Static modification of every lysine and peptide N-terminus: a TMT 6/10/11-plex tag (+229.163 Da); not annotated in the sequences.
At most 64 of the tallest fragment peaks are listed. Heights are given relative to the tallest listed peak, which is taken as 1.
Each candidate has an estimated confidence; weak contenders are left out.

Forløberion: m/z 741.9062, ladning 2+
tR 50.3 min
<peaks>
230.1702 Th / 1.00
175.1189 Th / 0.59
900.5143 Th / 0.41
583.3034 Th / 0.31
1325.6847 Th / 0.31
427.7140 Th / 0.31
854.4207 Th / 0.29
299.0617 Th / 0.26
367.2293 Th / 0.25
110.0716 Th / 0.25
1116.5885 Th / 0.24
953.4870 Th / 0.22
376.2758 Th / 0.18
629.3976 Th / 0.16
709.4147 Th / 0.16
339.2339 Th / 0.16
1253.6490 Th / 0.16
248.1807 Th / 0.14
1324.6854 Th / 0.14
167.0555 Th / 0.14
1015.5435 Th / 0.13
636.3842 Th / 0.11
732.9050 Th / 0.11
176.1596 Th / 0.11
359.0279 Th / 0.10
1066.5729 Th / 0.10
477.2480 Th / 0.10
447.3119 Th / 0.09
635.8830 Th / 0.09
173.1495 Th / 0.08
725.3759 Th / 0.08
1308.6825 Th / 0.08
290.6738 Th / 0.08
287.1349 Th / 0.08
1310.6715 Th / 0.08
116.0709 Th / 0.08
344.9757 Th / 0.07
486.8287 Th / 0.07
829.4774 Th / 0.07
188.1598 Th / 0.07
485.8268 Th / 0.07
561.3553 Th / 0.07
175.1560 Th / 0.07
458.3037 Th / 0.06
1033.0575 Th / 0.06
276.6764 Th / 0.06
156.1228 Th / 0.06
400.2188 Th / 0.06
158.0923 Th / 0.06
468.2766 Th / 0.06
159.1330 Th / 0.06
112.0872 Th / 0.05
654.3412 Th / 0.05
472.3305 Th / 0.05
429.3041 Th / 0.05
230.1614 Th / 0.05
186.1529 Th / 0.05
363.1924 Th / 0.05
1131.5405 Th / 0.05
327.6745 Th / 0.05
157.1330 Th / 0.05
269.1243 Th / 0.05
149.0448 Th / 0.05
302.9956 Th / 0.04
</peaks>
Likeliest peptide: HTDAAEVLLER
Posterior probability: 99%
Elemental formula: C61[13C]4H108N17[15N]O21
Theoretical neutral mass: 1481.8041 Da
Precursor mass error: -4.2 ppm
Intensity explained: 59%
Taxon: Equus caballus
Order not shown by the fragments: L9-E10
Annotation:
y1	175.1189
y5	629.3976
y7	829.4774
y8	900.5143
y9	1015.5435
y10	1116.5885
b1	367.2293
b2	468.2766
b3	583.3034
b4	654.3412
b5	725.3759
b5++	363.1924
b6	854.4207
b6++	427.7140
b7	953.4870
b7++	477.2480
b8	1066.5729
y1-NH3	158.0923
y2-NH3	287.1349
y3-NH3	400.2188
a1	339.2339
p-H2O++	732.9050
immonium H	110.0716
immonium R-NH3	112.0872
cleaved tag	230.1702

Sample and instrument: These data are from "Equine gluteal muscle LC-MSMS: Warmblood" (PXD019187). Species sampled: Equus caballus. Digestion was done with trypsin. MS/MS acquired on Q Exactive HF.